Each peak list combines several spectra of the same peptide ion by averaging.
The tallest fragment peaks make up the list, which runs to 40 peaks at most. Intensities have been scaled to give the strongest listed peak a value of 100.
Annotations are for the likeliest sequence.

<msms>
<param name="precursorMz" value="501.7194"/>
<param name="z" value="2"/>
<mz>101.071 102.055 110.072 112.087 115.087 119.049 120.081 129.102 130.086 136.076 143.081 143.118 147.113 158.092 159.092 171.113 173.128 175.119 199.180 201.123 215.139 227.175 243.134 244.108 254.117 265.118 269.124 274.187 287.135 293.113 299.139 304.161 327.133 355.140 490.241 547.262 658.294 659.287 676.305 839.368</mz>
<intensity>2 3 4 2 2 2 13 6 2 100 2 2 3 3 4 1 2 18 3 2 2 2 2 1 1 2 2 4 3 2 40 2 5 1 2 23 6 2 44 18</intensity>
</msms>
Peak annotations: y1 +R = 175.119; y2 +E = 304.161; y3 +W = 490.241; y4 +G = 547.262; y5 +E = 676.305; y6 +Y = 839.368; b2 +YY = 327.133; y1-NH3 = 158.092; y2-NH3 = 287.135; y5-H2O = 658.294; a2 = 299.139; internal-GW = 244.108; internal-YE-CO = 265.118; internal-YE = 293.113; imm. E = 102.055; imm. R-NH3 = 112.087; imm. Y = 136.076; imm. W = 159.092; y5-H2O iso1 = 659.287
Likeliest peptide: YYEGWER, probability 0.99
Modified residues: none
Bonds covered: 6 of 6
Protein match: Tellurite methyltransferase (tehB, P25397)
Organism: Escherichia coli
Residues whose order the peaks leave open: none

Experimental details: The biological material was derived from Escherichia coli. Fragmentation by HCD.